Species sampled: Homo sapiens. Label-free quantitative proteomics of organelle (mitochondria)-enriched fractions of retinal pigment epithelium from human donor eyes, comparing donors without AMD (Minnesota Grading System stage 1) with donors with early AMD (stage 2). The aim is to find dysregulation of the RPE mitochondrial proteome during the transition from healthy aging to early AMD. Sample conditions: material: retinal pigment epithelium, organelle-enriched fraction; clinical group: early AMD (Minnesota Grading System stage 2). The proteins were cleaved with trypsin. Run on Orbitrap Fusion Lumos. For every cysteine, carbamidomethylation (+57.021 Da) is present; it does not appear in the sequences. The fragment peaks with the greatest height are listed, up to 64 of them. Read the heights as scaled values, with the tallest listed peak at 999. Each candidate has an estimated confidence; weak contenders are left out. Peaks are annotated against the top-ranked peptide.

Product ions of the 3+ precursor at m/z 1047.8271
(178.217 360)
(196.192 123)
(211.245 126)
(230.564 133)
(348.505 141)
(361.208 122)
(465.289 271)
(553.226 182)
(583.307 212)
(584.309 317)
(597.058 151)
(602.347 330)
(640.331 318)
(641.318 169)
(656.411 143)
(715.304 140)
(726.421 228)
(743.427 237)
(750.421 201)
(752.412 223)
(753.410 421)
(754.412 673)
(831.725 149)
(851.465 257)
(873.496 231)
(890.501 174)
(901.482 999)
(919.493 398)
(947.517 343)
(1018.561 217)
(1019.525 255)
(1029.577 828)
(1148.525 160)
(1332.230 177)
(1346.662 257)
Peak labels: y3 at 361.208 | y7 at 743.427 | y8 at 890.501 | y9 at 947.517 | y10 at 1018.561 | b12 at 1148.525
Matches: {"NAPPGGDEPLAETESESEAELAGFSPVVDVK": 0.60}
Measured neutral mass: 3140.459 Da